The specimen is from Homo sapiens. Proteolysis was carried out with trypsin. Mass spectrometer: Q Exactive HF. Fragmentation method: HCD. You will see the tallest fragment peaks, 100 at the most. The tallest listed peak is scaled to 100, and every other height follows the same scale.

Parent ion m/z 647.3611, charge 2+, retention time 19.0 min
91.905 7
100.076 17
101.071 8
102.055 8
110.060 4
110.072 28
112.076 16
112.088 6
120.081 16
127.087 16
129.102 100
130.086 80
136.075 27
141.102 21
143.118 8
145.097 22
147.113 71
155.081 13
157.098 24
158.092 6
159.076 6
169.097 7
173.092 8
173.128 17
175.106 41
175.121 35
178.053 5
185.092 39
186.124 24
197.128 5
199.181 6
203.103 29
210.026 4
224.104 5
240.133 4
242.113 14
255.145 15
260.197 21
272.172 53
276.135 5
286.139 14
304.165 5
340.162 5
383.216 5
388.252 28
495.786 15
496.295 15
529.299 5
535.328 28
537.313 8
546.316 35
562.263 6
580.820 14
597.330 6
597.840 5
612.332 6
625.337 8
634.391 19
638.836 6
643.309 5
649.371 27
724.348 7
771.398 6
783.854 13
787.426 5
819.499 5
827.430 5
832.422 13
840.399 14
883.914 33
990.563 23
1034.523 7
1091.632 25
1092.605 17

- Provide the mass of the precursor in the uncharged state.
  Neutral mass = 2 × (m/z − 1.00728) = 1292.708 Da.

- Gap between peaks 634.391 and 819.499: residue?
  That is a gap of 185.108, so it matches lysine (K) with carbamidomethylation (residue mass 185.116).

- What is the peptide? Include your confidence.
  TTTGNK[+57.0215]VFGALK [strong]

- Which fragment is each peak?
  129.102,y1-H2O
130.086,y1-NH3
147.113,y1
175.106,a2
185.092,b2-H2O
546.316,y10++
203.103,b2
388.252,y4
535.328,y5
1091.632,y10
990.563,y9
260.197,y2
634.391,y6
120.081,immonium F
495.786,y9++
286.139,b3-H2O
537.313,y10-H2O++
1034.523,b10
159.076,int. TG
638.836,p-NH3++
643.309,b6-NH3
819.499,y7
276.135,int. FGA
304.165,int. VFG

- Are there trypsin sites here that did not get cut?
  Zero missed sites.